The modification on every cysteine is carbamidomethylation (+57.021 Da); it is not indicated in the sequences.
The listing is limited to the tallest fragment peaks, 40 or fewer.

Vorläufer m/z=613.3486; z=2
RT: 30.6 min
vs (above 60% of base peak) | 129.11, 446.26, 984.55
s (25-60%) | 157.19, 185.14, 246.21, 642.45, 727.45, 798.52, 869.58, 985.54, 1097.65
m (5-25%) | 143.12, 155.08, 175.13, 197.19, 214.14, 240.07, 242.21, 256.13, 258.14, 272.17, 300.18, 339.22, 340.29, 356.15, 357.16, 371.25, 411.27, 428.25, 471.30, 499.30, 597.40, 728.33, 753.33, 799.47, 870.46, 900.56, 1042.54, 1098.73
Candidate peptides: {"KLDAALPAAEAR": "99%"}
Mods: none
Molecular formula: C53H92N16O17
Monoisotopic mass: 1224.6826 Da
Fragment annotation: 157.19 y1-H2O | 175.13 y1 | 214.14 a2 | 242.21 b2 | 246.21 y2 | 339.22 b3-H2O | 357.16 b3 | 411.27 b4-NH3 | 428.25 b4 | 446.26 y4 | 471.30 a5 | 499.30 b5 | 597.40 y6-NH3 | 727.45 y7 | 728.33 y7 isotope | 798.52 y8 | 799.47 y8 isotope | 869.58 y9 | 870.46 y9 isotope | 984.55 y10 | 985.54 y10 isotope | 1097.65 y11 | 1098.73 y11 isotope

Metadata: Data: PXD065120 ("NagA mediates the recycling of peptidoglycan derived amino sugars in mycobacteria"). The sample was prepared from Mycolicibacterium smegmatis. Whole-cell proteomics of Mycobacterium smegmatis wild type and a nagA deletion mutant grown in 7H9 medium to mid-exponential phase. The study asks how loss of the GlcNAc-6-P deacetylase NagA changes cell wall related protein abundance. The sample: material: whole cells; medium: Middlebrook 7H9; time: mid-exponential phase (OD600 0.8); genotype: wild type. The peptides result from digestion with trypsin. The experiment used Orbitrap Fusion as its mass spectrometer. Fragment tolerance: 0.5 m/z.